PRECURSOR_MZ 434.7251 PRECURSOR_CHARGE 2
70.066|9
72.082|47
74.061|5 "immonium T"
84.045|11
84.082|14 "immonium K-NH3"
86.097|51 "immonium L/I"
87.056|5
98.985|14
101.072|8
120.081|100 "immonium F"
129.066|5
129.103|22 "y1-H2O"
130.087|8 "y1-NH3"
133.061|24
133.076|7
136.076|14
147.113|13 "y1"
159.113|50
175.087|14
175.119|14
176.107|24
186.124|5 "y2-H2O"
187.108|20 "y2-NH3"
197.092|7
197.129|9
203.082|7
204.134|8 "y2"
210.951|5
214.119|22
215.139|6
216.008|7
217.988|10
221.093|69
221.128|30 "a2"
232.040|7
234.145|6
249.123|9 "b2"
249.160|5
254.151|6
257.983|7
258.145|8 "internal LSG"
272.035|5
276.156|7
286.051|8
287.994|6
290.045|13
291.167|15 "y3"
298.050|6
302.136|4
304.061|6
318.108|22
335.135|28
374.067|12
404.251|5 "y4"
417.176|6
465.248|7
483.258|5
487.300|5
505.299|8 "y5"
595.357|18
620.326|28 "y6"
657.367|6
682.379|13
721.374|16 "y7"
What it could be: {"FTDTLSGK": "secure"}
Modifications: none | Theoretical neutral mass: 867.4338 Da | Matched intensity: 38% | Backbone bonds with an ion: 7 of 7 | Protein match: Alpha-1,2-mannosyltransferase MNN5 (MNN5, P46982) | Location: 127-134 | Protein's organism: Saccharomyces cerevisiae | Precursor neutral mass: 867.436 Da | Residues whose order the peaks leave open: none

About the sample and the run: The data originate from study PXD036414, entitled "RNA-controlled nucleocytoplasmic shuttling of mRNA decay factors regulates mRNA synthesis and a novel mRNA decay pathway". The specimen is from Saccharomyces cerevisiae. Sample details: treatment: anti-FLAG pull-down (bait Xrn1-FLAG); extract: SDS-PAGE in-gel tryptic digest. enzyme=trypsin. Which instrument and fragmentation? Q Exactive and HCD.